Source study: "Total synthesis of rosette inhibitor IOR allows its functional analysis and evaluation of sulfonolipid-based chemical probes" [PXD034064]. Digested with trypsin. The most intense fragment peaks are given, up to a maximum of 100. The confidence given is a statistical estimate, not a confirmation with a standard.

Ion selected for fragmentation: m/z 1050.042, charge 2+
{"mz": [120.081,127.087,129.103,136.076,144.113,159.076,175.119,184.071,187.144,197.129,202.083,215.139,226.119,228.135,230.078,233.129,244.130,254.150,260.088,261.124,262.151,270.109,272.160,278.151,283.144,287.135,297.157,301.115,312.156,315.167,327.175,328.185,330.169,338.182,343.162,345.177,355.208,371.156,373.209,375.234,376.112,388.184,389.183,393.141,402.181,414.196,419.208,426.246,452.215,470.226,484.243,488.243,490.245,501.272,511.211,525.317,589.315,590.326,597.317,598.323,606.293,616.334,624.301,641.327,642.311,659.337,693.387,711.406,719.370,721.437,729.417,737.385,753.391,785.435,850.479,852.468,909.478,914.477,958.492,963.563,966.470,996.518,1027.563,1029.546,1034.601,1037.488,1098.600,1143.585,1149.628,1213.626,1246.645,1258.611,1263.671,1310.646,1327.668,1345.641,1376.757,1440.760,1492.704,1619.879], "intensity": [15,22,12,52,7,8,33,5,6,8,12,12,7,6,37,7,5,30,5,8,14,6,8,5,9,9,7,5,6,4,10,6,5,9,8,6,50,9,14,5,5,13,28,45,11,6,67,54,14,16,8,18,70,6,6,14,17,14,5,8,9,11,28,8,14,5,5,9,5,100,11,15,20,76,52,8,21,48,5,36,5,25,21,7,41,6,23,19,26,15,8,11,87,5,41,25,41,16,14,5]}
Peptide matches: unknown